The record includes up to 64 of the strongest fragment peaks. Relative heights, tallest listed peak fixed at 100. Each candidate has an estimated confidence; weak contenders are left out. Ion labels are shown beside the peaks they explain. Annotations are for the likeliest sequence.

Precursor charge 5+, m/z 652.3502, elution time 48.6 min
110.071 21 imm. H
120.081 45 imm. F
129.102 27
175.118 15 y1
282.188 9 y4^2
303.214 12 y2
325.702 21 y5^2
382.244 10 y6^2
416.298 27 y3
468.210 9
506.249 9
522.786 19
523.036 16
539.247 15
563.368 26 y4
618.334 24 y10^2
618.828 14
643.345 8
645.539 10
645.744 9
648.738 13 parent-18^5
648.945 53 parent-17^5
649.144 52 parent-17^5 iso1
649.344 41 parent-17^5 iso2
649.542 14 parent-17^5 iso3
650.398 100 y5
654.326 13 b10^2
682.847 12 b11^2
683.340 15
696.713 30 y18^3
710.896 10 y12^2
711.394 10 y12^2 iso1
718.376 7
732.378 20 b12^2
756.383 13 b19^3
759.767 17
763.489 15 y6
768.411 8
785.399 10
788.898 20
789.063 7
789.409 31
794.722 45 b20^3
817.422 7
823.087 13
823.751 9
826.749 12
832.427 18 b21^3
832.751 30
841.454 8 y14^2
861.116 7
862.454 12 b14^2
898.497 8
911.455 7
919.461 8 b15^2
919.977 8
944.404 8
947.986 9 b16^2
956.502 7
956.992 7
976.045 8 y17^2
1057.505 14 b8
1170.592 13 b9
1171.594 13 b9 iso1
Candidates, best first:
  QFREFTTFLHGVLFNGKEDDLLSFLKR | 99%
Elemental formula: C152H229N39O41 | Calculated monoisotopic mass: 3256.7033 Da | Mass error: +3.5 ppm | Protein match: Peptidase M16 domain protein (Amuc_0576, B2UPD6) | Position in protein: 1175-1201 | Organism: Akkermansia muciniphila | Measured neutral mass: 3256.715 Da | Residues whose order the peaks leave open: Q1-F8, E18-D19

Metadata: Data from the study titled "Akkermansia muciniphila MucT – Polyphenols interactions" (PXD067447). The sample comes from Akkermansia muciniphila ATCC BAA-835. The proteins had been digested by trypsin. Instrument: Orbitrap Exploris 480, HCD.